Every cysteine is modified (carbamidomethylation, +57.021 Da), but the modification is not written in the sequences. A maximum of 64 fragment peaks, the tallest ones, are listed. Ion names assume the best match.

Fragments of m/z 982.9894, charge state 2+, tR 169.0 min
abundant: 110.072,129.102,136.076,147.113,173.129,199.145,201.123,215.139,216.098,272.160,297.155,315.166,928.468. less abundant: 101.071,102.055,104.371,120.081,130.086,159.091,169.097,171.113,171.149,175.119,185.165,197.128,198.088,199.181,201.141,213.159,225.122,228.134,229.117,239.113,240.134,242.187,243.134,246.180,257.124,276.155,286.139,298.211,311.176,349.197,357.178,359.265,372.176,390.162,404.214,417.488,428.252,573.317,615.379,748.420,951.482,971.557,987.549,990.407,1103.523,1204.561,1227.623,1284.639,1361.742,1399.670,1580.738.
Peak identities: 147.113 [y1 +K]; 276.155 [y2 +E]; 404.214 [y4 +GA]; 1204.561 [y10]; 1580.738 [y14]; 201.123 [b2 +SL]; 272.160 [b3 +A]; 129.102 [y1-H2O]; 130.086 [y1-NH3]; 173.129 [a2]; 240.134 [PAA internal]; 298.211 [LAL internal]; 102.055 [immonium E]; 110.072 [immonium H]; 136.076 [immonium Y]
Likeliest peptide: SLALPAAHTIYYEMGAEK, probability 0.99
Chemical formula: C89H137N21O27S | Calculated mass: 1963.9713 Da | Precursor mass error: -3.6 ppm | Share of listed intensity explained: 40% | Bonds covered: 7 of 17 | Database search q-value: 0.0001 | Species: Bordetella bronchiseptica | Neutral mass: 1963.964 Da

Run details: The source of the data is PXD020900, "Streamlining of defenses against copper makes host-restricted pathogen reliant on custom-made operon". The sample is from Bordetella bronchiseptica. Conditions of this sample: material: cells; medium: Stainer-Scholte medium. Cleaved with trypsin. Instrument | Q Exactive.